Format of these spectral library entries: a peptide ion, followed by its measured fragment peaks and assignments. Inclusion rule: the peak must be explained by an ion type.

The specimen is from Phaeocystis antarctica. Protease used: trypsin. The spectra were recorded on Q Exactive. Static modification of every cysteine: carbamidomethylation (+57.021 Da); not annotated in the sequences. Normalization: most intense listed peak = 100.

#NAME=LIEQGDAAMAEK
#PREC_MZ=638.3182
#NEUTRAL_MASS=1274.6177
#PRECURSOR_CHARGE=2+
│ mz │ I │ Ion │
│ 101.07 │ 17 │ imm. Q │
│ 102.06 │ 15 │ imm. E │
│ 129.10 │ 36 │ y1-H2O │
│ 130.09 │ 16 │ y1-NH3 │
│ 147.11 │ 34 │ y1 │
│ 199.18 │ 100 │ a2 │
│ 227.18 │ 24 │ b2 │
│ 258.14 │ 13 │ y2-H2O │
│ 276.16 │ 14 │ y2 │
│ 347.19 │ 14 │ y3 │
│ 478.23 │ 13 │ y4 │
│ 549.27 │ 9 │ y5 │
│ 620.31 │ 8 │ y6 │
│ 792.36 │ 17 │ y8 │
│ 920.42 │ 9 │ y9 │
│ 1049.45 │ 18 │ y10 │
Chance of being right: 0.99

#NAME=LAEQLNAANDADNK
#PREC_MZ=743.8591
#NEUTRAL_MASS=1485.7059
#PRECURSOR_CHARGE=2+
│ mz │ I │ Ion │
│ 129.10 │ 34 │ y1-H2O │
│ 130.09 │ 5 │ y1-NH3 │
│ 147.11 │ 19 │ y1 │
│ 157.13 │ 77 │ a2 │
│ 173.09 │ 4 │ int. AE-CO │
│ 185.13 │ 100 │ b2 │
│ 186.09 │ 15 │ int. NA │
│ 200.14 │ 6 │ int. LN-CO │
│ 201.09 │ 27 │ int. AE │
│ 214.15 │ 13 │ int. QL-CO │
│ 228.13 │ 14 │ int. LN │
│ 240.10 │ 54 │ int. EQ-H2O │
│ 242.15 │ 11 │ int. QL │
│ 243.14 │ 5 │ y2-H2O │
│ 244.13 │ 12 │ y2-NH3 │
│ 257.12 │ 5 │ int. NAA │
│ 258.11 │ 61 │ int. EQ │
│ 261.15 │ 59 │ y2 │
│ 299.17 │ 13 │ int. LNA │
│ 301.11 │ 12 │ int. AND │
│ 314.17 │ 34 │ b3 │
│ 329.14 │ 39 │ int. AEQ │
│ 372.15 │ 7 │ int. AAND │
│ 376.18 │ 20 │ y3 │
│ 416.14 │ 6 │ int. NDAD │
│ 442.23 │ 35 │ b4 │
│ 447.22 │ 42 │ y4 │
│ 555.31 │ 7 │ b5 │
│ 562.25 │ 22 │ y5 │
│ 578.27 │ 7 │ y11-H2O(2+) │
│ 659.26 │ 6 │ y6-NH3 │
│ 676.29 │ 41 │ y6 │
│ 730.29 │ 4 │ y7-NH3 │
│ 747.33 │ 67 │ y7 │
│ 818.36 │ 52 │ y8 │
│ 915.37 │ 15 │ y9-NH3 │
│ 932.41 │ 92 │ y9 │
│ 1028.46 │ 7 │ y10-NH3 │
│ 1045.49 │ 44 │ y10 │
│ 1156.50 │ 18 │ y11-NH3 │
│ 1302.58 │ 5 │ y12 │
Chance of being right: 0.99